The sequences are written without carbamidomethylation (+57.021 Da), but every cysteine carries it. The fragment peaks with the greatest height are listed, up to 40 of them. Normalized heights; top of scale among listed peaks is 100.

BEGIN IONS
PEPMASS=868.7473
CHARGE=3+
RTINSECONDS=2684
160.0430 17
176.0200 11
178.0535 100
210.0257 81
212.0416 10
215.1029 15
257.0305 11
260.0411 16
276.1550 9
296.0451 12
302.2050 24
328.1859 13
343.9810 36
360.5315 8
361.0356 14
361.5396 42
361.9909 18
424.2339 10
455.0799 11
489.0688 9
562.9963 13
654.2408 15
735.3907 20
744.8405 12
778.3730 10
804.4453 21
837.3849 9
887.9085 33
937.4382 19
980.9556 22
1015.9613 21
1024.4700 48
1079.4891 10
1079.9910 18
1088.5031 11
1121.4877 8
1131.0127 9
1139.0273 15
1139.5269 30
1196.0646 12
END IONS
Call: VDLTQSSVTNASSGNDHLNMEKEK, probability 0.90
Modified residues: none
Elemental formula: C105H174N32O43S
Cleavages seen: 11 of 23
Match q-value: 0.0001
Protein match: Probable JmjC domain-containing histone demethylation protein 2C (JMJD1C, Q15652)
Taxon: Homo sapiens
Measured neutral mass: 2603.220 Da
Fragment ions: {"y2": 276.16, "y6": 778.37, "y13++": 744.84, "y15++": 837.38, "y16++": 887.91, "y17++": 937.44, "y18++": 980.96, "y19++": 1024.47, "y20++": 1088.50, "y21++": 1139.03, "b2": 215.10, "b3": 328.19, "y19-NH3++": 1015.96, "y20-H2O++": 1079.49, "y20-NH3++": 1079.99, "y21++ isotope": 1139.53}

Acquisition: Species of origin: Homo sapiens. Proteins were digested with trypsin. Precursor fragmentation: HCD.